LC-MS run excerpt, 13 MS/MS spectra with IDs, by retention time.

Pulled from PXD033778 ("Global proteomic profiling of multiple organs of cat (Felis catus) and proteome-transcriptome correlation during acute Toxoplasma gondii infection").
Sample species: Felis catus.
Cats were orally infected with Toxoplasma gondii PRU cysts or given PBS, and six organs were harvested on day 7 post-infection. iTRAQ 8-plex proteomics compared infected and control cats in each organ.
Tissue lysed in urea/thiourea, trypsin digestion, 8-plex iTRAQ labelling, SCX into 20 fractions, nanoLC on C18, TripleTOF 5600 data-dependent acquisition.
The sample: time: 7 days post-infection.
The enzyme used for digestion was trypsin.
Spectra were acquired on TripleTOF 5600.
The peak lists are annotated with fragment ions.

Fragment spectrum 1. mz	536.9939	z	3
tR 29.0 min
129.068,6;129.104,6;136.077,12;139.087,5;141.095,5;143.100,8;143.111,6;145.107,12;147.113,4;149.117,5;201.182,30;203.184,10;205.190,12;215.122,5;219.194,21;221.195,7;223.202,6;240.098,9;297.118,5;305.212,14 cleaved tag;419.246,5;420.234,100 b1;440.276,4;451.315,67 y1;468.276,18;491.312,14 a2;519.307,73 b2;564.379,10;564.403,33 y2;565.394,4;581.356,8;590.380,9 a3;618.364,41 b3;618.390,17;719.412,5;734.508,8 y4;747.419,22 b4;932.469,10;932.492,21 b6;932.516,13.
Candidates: {"[+304.2054]-DVVEQGLLK[+304.2054]": "very high, 99%"}

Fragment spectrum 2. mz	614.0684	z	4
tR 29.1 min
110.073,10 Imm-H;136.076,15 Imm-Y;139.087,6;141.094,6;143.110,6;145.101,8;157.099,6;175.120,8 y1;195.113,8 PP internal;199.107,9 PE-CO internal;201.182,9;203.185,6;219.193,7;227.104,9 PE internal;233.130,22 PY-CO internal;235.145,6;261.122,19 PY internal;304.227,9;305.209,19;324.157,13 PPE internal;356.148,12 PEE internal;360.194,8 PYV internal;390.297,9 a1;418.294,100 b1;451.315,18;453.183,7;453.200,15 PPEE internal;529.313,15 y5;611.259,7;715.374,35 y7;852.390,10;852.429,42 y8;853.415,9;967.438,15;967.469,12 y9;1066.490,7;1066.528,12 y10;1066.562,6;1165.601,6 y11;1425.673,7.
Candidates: {"[+304.2054]-LPPEEASPYVVDHGESGPLR": "high, 90%"}

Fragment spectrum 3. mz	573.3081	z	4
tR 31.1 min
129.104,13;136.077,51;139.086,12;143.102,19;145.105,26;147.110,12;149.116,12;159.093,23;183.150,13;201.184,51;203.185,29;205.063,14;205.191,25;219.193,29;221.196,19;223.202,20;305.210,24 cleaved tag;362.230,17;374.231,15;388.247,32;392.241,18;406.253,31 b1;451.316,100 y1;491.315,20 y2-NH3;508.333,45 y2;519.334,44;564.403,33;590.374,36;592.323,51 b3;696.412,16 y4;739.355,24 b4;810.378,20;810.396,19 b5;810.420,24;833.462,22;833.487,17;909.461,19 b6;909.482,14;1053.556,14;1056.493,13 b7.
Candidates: {"[+304.2054]-TADM[+15.9949]AVM[+15.9949]GLASPLSTGK[+304.2054]": "very high, 99%"}

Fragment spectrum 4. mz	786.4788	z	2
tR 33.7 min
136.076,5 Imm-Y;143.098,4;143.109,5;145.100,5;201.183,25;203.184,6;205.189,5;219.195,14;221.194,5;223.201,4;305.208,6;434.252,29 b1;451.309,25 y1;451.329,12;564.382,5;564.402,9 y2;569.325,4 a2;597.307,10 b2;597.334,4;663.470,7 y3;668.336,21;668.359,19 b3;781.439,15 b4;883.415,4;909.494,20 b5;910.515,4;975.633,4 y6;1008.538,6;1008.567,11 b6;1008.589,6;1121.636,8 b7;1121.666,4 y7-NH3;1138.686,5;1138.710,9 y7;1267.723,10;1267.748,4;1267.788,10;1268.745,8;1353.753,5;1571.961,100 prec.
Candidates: {"[+304.2054]-EYALQVLK[+304.2054]": "very high, 99%"}

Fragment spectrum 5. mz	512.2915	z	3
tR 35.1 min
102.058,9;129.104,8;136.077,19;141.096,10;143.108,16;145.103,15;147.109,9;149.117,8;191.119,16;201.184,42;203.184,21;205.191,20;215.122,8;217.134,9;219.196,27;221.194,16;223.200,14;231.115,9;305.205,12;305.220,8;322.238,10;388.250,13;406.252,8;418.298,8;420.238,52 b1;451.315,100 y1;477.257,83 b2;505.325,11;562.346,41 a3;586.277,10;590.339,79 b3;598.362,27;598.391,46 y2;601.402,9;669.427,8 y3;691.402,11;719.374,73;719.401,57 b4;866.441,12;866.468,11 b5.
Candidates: {"[+304.2054]-DGIEFAFK[+304.2054]": "very high, 99%"}

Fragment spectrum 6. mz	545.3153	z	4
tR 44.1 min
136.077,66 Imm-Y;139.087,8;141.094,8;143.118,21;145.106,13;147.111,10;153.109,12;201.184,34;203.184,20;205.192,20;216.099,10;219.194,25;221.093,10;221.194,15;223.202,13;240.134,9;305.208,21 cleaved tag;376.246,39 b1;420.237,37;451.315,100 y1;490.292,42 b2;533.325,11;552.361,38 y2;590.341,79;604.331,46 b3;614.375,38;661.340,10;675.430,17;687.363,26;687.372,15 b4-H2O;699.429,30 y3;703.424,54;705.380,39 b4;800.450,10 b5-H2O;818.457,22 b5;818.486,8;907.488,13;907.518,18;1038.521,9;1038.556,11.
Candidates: {"[+304.2054]-ANNTLYGLSAGIFTK[+304.2054]": "high, 90%"}

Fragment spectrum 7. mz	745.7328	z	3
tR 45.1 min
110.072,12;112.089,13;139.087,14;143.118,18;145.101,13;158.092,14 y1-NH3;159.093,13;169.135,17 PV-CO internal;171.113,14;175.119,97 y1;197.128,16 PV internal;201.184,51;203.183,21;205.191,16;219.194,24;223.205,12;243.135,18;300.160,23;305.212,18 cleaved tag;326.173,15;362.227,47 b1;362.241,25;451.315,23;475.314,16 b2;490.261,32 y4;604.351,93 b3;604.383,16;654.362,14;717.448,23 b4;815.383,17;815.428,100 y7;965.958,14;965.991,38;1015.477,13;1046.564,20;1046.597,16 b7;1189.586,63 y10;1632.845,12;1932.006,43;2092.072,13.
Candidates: {"[+304.2054]-GIEILTDMSRPVELSDR": "very high, 99%"}

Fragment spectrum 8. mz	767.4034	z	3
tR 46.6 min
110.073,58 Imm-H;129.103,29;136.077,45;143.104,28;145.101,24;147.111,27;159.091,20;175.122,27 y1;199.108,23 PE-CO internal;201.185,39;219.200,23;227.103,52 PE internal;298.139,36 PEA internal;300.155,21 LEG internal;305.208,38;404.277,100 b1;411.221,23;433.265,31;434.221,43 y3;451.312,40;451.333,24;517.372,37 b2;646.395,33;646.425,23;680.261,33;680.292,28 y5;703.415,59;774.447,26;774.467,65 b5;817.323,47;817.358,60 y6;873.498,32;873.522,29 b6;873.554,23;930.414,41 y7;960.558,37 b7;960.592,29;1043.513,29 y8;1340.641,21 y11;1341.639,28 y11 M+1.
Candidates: {"[+304.2054]-VLEGAVSPEALLHMDC[+57.0215]VR": "very high, 99%"}

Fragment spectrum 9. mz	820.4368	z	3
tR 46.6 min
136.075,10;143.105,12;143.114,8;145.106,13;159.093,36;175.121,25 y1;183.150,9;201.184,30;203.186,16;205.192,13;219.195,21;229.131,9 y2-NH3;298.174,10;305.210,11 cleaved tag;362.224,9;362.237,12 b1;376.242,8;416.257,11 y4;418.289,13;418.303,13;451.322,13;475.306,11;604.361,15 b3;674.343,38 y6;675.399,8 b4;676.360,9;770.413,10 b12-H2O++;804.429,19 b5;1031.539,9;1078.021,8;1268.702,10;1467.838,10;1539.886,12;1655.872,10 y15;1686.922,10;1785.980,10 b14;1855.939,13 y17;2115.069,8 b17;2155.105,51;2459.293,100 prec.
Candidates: {"[+304.2054]-GLEAEVAGLREQLDEEAVAR": "high, 90%"}

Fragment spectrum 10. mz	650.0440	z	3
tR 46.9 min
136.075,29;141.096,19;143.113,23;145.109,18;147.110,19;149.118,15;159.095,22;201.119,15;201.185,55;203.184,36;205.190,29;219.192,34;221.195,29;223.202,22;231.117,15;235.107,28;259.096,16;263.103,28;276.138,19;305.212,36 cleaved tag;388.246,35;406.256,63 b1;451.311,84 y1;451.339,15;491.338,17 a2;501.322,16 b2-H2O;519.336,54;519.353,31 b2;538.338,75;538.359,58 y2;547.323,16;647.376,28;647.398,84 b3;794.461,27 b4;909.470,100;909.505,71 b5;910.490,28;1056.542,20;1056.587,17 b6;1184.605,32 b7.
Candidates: {"[+304.2054]-TIQFDFQILSK[+304.2054]": "very high, 99%"}

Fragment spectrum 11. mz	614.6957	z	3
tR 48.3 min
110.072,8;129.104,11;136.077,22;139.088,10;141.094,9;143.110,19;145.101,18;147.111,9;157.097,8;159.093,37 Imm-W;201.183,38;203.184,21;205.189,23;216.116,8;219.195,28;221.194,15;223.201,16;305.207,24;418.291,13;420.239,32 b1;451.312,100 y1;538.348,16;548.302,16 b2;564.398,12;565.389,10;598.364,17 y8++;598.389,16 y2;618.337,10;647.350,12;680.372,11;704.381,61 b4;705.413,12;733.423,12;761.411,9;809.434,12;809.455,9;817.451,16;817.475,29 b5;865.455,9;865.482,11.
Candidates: {"[+304.2054]-DQVGILAGWFK[+304.2054]": "high, 90%"}

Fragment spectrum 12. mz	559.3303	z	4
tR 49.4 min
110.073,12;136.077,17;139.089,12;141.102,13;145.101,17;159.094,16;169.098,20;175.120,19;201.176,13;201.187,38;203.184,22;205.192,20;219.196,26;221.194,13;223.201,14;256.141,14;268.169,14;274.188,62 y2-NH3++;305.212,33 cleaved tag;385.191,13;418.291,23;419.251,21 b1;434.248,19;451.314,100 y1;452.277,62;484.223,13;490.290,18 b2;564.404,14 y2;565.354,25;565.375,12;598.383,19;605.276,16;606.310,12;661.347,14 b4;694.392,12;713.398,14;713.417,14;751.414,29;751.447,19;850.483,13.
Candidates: {"[+304.2054]-NAGNC[+57.0215]LSPAVIVGLLK[+304.2054]": "high, 90%"}

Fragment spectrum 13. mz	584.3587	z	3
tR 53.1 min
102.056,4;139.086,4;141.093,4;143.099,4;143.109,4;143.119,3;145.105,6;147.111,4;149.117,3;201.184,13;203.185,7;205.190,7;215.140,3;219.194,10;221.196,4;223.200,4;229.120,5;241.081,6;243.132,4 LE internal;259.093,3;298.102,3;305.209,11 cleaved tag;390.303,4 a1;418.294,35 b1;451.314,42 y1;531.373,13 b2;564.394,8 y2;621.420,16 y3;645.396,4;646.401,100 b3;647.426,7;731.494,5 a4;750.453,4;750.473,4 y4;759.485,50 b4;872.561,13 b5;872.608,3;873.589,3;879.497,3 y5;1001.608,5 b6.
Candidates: {"[+304.2054]-LIDLLEEGLK[+304.2054]": "very high, 99%"}